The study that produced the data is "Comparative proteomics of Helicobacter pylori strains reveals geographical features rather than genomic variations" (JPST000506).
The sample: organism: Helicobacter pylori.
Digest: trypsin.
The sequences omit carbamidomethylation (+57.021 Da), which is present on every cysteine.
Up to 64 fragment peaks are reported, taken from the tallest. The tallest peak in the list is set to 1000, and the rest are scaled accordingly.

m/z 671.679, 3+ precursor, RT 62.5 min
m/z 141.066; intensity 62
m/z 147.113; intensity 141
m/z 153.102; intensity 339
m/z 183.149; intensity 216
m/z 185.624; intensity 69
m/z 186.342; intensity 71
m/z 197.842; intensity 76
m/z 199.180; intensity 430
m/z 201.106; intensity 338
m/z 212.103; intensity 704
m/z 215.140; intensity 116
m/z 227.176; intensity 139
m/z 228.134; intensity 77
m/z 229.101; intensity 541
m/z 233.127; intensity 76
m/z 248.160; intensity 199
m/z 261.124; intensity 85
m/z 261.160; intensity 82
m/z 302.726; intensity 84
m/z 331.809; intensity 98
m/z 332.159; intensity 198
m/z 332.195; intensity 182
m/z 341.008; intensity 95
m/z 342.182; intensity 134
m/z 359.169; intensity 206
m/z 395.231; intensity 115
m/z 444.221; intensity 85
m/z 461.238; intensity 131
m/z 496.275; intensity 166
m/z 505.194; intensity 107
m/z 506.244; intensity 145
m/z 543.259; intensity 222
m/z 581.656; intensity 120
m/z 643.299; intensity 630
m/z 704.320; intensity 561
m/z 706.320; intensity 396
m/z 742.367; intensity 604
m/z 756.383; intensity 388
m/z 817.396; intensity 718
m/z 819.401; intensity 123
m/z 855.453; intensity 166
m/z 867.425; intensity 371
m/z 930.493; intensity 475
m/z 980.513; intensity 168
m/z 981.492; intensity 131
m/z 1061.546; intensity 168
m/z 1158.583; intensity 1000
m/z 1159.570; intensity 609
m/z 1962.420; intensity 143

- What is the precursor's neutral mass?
  Neutral mass = 3 × (m/z − 1.00728) = 2012.015 Da.

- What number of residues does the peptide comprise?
  Residue count: 17.

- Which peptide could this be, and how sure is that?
  IPNFFHVPMILNEEGQK (secure)

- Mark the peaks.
  147.113 [y1]; 183.149 [a2]; 332.195 [y3]; 342.182 [internal PMI]; 359.169 [internal PNF]; 461.238 [y4]; 506.244 [internal PNFF]; 643.299 [internal PNFFH]; 704.320 [y6]; 742.367 [internal PNFFHV]; 756.383 [b6]; 817.396 [y7]; 855.453 [b7]; 930.493 [y8]; 1061.546 [y9]; 1158.583 [y10]
Likely co-fragmented peptide: LLPNPYAYVLNQETFTK, 3+, precursor 671.02. Ions: 227.176 [b2]; 248.160 [y2]; 395.231 [y3]; 496.275 [y4]; 867.425 [y7]; 980.513 [y8]